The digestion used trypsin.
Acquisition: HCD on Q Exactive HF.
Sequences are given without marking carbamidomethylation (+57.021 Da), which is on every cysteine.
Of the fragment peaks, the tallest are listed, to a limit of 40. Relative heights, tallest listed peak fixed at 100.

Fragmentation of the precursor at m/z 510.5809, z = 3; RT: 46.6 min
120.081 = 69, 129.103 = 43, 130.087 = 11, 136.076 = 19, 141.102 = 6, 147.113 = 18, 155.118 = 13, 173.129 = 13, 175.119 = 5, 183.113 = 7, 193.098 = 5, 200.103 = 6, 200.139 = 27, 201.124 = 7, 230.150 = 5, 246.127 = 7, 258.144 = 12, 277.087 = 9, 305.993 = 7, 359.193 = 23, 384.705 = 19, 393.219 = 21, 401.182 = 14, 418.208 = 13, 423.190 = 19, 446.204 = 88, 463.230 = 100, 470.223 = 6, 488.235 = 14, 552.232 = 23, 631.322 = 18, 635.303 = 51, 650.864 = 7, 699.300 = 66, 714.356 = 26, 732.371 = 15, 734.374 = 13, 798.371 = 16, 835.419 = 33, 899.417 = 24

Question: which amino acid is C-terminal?
It is lysine (K).

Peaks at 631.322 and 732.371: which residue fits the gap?
The gap is 101.049, which matches threonine (T), residue mass 101.048.

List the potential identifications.
KGYNPATVFEM(+15.99)EK [99%]

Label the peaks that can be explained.
120.081 (imm. F), 129.103 (y1-H2O+), 130.087 (y1-NH3+), 136.076 (imm. Y), 147.113 (y1+), 173.129 (TV-CO internal), 183.113 (TV-H2O internal), 201.124 (TV internal), 258.144 (y2-H2O+), 277.087 (EM(+15.99) internal), 359.193 (y3-CH4SO+), 423.190 (y3+), 446.204 (b4-NH3+), 463.230 (b4+), 488.235 (y4-CH4SO+), 552.232 (y4+), 631.322 (b6+), 635.303 (y5-CH4SO+), 699.300 (y5+), 714.356 (b7-H2O+), 732.371 (b7+), 734.374 (y6-CH4SO+), 798.371 (y6+), 835.419 (y7-CH4SO+), 899.417 (y7+)

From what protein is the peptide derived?
4Fe-4S ferredoxin, iron-sulfur binding domain protein, delta subunit (CD630_01150, Q18CK1), residues 38 to 50.

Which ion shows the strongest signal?
The signal at m/z 463.230 is annotated b4+: the first 4 residues (KGYN), charge 1+.

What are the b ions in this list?
b4, b6 and b7.

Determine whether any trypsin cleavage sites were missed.
Uncut after K1; total 1.